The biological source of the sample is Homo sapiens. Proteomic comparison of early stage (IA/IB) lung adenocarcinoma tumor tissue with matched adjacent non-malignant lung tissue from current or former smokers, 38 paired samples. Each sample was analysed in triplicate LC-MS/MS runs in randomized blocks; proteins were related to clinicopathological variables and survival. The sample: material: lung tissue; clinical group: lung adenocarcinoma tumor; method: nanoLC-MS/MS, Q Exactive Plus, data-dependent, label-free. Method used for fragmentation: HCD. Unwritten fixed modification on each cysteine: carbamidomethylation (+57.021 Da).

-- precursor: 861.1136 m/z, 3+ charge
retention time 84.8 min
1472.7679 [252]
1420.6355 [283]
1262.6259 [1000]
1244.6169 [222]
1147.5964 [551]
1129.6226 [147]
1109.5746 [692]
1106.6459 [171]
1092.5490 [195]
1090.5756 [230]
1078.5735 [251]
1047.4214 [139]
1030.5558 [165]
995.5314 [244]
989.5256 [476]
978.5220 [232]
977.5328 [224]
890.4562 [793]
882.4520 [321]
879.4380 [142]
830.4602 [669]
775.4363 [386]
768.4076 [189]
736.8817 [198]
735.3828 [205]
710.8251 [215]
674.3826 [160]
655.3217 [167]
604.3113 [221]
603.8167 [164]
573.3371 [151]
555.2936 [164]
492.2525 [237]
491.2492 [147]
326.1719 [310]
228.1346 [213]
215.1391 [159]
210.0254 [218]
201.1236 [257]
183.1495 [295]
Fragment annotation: y12 (1262.6259), y8 (890.4562), b10 (1109.5746), y11 (1147.5964), y9 (989.5256), y7 (775.4363), b8 (882.4520), int. PIN(deam) (326.1719), int. TV (201.1236), y14 (1472.7679), b9 (995.5314), y10 (1090.5756), b9-H2O (977.5328), y12-H2O (1244.6169), int. LN (228.1346), y14^2+ (736.8817), b10-NH3 (1092.5490), b7 (768.4076), b6 (655.3217), b11^2+ (603.8167), b10^2+ (555.2936), y6 (674.3826), y5 (573.3371)
Likeliest peptide: KDPAGWLNINPIN(deam)GTVDTTAVLDR
ID confidence: almost certain
PTMs: deamidation on N13; Elemental formula: C113H181N31O38; Calculated mass: 2580.3184 Da; Matched intensity: 66%; Bonds covered: 14 of 23; Protein match: Cadherin-13 (CDH13, P55290); Residues: 518-541; Protein's organism: Homo sapiens; Neutral mass: 2580.319 Da; Stretches of unproven order: K1-W6, A20-R24